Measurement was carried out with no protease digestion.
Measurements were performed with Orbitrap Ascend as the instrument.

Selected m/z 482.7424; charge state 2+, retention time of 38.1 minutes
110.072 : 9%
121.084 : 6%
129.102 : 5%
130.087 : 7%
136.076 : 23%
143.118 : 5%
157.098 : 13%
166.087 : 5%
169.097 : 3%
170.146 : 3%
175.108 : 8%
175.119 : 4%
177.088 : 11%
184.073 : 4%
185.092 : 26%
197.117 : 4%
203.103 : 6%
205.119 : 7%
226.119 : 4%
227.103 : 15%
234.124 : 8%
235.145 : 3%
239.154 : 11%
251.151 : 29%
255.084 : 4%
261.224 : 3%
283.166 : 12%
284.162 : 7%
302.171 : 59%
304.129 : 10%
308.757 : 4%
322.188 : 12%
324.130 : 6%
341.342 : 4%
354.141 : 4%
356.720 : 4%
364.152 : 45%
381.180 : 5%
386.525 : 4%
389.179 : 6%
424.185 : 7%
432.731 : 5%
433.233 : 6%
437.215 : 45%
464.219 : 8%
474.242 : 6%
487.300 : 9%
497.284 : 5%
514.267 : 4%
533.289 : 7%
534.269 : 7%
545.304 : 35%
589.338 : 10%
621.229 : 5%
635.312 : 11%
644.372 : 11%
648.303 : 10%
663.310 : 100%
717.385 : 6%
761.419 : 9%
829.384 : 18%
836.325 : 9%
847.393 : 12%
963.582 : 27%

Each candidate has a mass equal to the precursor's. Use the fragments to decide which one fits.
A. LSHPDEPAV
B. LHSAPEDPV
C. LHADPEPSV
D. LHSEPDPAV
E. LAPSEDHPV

C (LHADPEPSV). b and y ions matched to peaks: 1 for A, 3 for B, 8 for C, 2 for D and 1 for E.

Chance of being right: 99%
Ions assigned: 110.072 -> immonium H, 205.119 -> y2, 251.151 -> b2, 284.162 -> y3-18, 302.171 -> y3, 322.188 -> b3, 324.130 -> HAD internal, 437.215 -> b4, 534.269 -> b5, 635.312 -> a6, 663.310 -> b6, 829.384 -> b8-18, 847.393 -> b8